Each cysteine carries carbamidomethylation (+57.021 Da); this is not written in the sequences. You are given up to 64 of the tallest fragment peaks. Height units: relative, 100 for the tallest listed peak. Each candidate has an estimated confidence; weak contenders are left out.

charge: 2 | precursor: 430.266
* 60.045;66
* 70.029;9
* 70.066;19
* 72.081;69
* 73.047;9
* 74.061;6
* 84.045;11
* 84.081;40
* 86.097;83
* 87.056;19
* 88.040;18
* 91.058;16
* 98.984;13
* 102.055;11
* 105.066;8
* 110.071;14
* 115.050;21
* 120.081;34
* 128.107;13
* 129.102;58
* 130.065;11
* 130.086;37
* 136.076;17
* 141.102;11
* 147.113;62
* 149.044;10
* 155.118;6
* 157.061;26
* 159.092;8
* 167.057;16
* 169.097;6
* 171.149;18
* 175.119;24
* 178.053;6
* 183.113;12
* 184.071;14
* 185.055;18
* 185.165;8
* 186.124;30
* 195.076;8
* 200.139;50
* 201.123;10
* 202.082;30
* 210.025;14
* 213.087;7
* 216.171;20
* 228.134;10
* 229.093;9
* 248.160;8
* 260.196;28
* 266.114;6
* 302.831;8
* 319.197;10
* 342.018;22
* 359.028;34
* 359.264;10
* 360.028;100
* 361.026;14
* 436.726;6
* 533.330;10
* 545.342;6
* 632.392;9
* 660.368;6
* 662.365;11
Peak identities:
ion	m/z
y1	147.113
y2	248.160
y3	319.197
y5	533.330
y6	632.392
b2	228.134
y1-18	129.102
y1-17	130.086
a1	87.056
a2	200.139
imm(V)	72.081
imm(T)	74.061
imm(K-17)	84.081
imm(L/I)	86.097
Assignment: NLVTIATK
Est. probability: 98%
PTMs: none | Source protein: Beta-1,4 N-acetylgalactosaminyltransferase 2 (B4galnt2, Q09199) | Neutral mass: 858.517 Da | Order not fixed by the main ion series: N1-L2, T4-I5

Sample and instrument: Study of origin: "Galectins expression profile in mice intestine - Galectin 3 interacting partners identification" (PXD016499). Organism of origin: Mus musculus. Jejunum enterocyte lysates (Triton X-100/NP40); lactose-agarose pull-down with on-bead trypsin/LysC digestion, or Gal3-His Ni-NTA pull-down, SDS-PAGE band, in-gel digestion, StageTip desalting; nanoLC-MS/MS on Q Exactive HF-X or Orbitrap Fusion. Sample details: strain: C57BL/6; material: jejunum enterocytes. Proteins were proteolysed with trypsin. Fragmentation | HCD.